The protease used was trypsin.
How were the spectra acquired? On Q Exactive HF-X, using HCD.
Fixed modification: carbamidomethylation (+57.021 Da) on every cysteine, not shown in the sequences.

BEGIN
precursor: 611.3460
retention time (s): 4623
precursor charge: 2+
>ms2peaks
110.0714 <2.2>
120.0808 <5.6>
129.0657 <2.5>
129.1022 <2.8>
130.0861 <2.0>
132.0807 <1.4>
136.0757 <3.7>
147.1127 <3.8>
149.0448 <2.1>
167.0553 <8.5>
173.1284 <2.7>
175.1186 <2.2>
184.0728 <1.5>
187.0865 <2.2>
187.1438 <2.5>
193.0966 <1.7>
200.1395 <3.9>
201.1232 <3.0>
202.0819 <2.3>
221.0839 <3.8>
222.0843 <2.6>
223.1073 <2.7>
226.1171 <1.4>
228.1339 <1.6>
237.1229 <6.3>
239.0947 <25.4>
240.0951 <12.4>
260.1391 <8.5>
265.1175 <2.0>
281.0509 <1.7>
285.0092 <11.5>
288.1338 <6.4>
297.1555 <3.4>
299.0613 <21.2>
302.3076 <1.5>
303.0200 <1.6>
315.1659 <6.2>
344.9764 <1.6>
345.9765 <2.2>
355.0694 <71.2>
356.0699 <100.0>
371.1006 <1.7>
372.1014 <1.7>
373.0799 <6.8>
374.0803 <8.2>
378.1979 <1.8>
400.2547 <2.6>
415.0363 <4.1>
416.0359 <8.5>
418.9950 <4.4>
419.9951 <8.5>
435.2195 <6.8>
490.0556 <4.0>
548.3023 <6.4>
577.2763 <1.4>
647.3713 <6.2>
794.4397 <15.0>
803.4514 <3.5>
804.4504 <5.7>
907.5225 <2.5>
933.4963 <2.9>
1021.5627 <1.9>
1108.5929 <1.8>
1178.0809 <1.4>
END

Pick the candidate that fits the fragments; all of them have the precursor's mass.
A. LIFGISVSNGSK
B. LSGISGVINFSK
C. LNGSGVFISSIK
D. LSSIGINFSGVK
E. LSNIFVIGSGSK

The answer is LSNIFVIGSGSK, option E. Count the b and y ions that match: 2 for A, 4 for B, 3 for C, 4 for D and 11 for E.

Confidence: 99%
Ions assigned:
y1 +K: 147.11
y4 +SGS: 378.20
y5 +G: 435.22
y6 +I: 548.30
y7 +V: 647.37
y8 +F: 794.44
y9 +I: 907.52
y10 +N: 1021.56
y11 +S: 1108.59
b2 +LS: 201.12
b3 +N: 315.17
y1-18: 129.10
y1-17: 130.09
b3-18: 297.16
a2: 173.13
immonium F: 120.08